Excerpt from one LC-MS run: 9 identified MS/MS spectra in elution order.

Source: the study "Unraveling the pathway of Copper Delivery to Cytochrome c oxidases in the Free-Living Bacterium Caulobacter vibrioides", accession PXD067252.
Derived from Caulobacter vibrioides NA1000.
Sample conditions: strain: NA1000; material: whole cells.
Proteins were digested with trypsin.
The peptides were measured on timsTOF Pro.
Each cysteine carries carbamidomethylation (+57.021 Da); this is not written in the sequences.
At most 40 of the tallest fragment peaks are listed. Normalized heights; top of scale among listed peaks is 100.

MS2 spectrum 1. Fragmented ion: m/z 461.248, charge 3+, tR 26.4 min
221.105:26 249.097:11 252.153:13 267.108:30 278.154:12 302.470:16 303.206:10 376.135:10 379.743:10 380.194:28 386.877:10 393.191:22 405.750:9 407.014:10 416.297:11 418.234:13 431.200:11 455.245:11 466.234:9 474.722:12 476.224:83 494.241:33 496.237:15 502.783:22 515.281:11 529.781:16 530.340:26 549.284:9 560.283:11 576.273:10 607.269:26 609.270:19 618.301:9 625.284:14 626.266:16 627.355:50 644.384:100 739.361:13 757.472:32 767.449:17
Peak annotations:
416.297 → y3
530.340 → y4
644.384 → y5
757.472 → y6
418.234 → y10^3
267.108 → b2
380.194 → b3
494.241 → b4
625.284 → b5
627.355 → y5-17
249.097 → b2-18
476.224 → b4-18
607.269 → b5-18
474.722 → b8-18^2
455.245 → precursor-18^3
496.237 → internal HLNM
Potential peptides:
1. EHLNMLNNLKR (prob. 99%)
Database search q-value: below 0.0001 | Residues the ladder does not order: L9-R11

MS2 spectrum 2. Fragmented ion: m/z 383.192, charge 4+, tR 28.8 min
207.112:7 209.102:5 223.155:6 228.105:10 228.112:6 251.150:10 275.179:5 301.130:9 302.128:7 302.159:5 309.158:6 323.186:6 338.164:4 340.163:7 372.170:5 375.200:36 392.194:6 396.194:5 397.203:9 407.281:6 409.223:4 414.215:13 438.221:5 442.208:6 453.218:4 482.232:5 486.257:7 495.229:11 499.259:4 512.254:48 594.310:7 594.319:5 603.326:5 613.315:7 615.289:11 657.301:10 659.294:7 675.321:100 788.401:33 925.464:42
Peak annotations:
375.200 → y3
512.254 → y4
675.321 → y5
338.164 → y5^2
788.401 → y6
925.464 → y7
309.158 → y7^3
495.229 → y4-17
657.301 → y5-18
207.112 → a2
209.102 → internal AH
223.155 → internal HI-28
251.150 → internal HI
301.130 → internal YH
414.215 → internal HIY
Potential peptides:
1. AYADLAHIYHAER (prob. 90%)
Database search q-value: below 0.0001 | Residues the ladder does not order: A1-A6, A11-R13

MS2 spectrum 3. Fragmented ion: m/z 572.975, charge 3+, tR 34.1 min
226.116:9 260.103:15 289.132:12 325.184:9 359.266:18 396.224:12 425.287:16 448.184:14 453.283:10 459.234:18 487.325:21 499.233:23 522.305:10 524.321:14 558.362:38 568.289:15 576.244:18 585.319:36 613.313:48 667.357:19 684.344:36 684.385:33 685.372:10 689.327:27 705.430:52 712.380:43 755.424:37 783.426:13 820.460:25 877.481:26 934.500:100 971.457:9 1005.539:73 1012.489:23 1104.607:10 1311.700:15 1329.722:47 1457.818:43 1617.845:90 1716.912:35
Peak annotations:
359.266 → y3
487.325 → y4
558.362 → y5
705.430 → y6
820.460 → y7
877.481 → y8
934.500 → y9
1005.539 → y10
1104.607 → y11
1329.722 → y13
1457.818 → y14
1617.845 → y15
260.103 → b2
613.313 → b5
712.380 → b6
783.426 → b7
1012.489 → b10
1311.700 → y13-18
585.319 → a5
684.385 → a6
755.424 → a7
1716.912 → precursor
289.132 → internal CK
396.224 → internal PQVA
453.283 → internal KPQV
Potential peptides:
1. VCKPQVAGGDFAQLVK (prob. 99%)
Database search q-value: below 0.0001 | Residues the ladder does not order: P4-Q5, L14-K16

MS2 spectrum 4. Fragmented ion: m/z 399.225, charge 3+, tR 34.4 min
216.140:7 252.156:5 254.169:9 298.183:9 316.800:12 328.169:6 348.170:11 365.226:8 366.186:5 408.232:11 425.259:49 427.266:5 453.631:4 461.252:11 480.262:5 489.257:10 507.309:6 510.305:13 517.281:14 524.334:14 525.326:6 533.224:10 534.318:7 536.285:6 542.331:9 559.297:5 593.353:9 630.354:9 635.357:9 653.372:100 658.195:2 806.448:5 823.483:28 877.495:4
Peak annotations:
425.259 → y3
524.334 → y4
653.372 → y5
823.483 → y7
408.232 → y3-17
507.309 → y4-17
635.357 → y5-18
806.448 → y7-17
Potential peptides:
1. IAGMGIEVHLR (prob. 90%)
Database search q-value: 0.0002 | Residues the ladder does not order: I1-M4, G5-I6, H9-R11

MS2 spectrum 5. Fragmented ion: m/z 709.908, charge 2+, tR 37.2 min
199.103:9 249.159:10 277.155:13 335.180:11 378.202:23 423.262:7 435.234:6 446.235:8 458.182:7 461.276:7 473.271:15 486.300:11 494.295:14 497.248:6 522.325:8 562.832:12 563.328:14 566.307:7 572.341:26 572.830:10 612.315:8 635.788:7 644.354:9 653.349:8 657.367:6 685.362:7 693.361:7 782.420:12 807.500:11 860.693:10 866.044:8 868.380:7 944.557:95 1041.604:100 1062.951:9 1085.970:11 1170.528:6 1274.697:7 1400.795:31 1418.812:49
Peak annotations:
423.262 → y3
494.295 → y4
807.500 → y7
944.557 → y8
1041.604 → y9
277.155 → b2
378.202 → b3
612.315 → b5
562.832 → y10-18^2
563.328 → y10-17^2
644.354 → y11-18^2
693.361 → b6-18
249.159 → a2
1418.812 → precursor
435.234 → internal TPHV
461.276 → internal LAYL
Potential peptides:
1. LYTPHVTLAYLK (prob. 99%)
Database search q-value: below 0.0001 | Residues the ladder does not order: L1-Y2, V6-L8, Y10-K12

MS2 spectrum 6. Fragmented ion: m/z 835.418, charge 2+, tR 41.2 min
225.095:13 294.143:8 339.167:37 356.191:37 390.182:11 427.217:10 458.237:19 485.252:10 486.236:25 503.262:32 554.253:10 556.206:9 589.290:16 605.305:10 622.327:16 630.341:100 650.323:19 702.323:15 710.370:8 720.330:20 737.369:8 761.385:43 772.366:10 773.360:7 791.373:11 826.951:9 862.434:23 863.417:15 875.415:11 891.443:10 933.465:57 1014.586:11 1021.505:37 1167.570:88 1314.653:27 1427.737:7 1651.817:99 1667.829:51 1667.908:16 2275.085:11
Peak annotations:
630.341 → y6
761.385 → y7
862.434 → y8
933.465 → y9
1167.570 → y11
1314.653 → y12
1427.737 → y13
356.191 → b3
503.262 → b4
650.323 → b5
737.369 → b6
458.237 → y9-18^2
225.095 → b2-18
339.167 → b3-17
485.252 → b4-18
486.236 → b4-17
720.330 → b6-17
791.373 → b7-17
891.443 → b8-18
427.217 → internal PSEI
Potential peptides:
1. QNLFFSATMPSEIGK (prob. 99%)
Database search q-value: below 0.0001 | Residues the ladder does not order: Q1-N2, P10-K15

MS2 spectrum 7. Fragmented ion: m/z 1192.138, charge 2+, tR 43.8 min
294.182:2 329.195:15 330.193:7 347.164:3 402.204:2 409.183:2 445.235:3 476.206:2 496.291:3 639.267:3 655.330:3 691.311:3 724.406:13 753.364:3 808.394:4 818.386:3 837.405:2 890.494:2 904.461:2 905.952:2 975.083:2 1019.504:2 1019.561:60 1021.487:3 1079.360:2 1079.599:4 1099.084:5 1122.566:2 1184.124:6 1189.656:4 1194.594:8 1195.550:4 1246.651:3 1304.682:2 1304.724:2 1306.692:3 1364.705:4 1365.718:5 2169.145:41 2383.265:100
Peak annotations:
329.195 → y3
724.406 → y7
1019.561 → y10
1189.656 → y12
1304.682 → y13
2169.145 → y20
1194.594 → b10
1364.705 → b12
294.182 → b3-18
2383.265 → precursor
1365.718 → b12 M+1
Potential peptides:
1. LTPYNTYLIDGLPPTPIANPGR (prob. 90%)
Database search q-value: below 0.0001 | Residues the ladder does not order: L1-T2, P3-I9, G11-L12, P13-T15, P16-N19, P20-R22

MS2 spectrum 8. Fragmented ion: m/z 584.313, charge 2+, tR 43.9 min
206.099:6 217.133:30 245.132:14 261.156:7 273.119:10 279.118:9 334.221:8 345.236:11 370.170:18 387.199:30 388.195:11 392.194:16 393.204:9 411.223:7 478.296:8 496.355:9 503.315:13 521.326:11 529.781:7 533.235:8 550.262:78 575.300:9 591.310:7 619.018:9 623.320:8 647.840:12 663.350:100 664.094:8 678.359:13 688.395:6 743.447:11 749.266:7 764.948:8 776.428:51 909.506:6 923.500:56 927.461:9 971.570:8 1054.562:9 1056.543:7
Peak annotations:
387.199 → y3
550.262 → y4
663.350 → y5
776.428 → y6
923.500 → y7
245.132 → b2
273.119 → y2-17
370.170 → y3-17
533.235 → y4-17
217.133 → a2
279.118 → internal MF
Potential peptides:
1. LMFLLYPDR (prob. 99%)
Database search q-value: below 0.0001 | Residues the ladder does not order: L1-M2, P7-R9

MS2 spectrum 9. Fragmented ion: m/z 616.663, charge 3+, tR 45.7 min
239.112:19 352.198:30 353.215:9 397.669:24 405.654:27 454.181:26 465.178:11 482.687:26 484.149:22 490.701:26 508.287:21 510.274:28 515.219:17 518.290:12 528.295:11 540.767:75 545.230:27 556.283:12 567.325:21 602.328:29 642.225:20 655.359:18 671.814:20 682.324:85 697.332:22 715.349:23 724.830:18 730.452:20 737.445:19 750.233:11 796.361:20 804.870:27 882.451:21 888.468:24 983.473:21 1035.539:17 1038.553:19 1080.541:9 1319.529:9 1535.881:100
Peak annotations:
682.324 → y6
882.451 → y8
983.473 → y9
1080.541 → y10
540.767 → y10^2
556.283 → b5
518.290 → b10-18^2
352.198 → internal ITH
465.178 → internal FDAM
Potential peptides:
1. GFITHLVPTSIFDAMAK (prob. 90%)
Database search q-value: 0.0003 | Residues the ladder does not order: G1-H5, L6-V7, S10-I11, F12-K17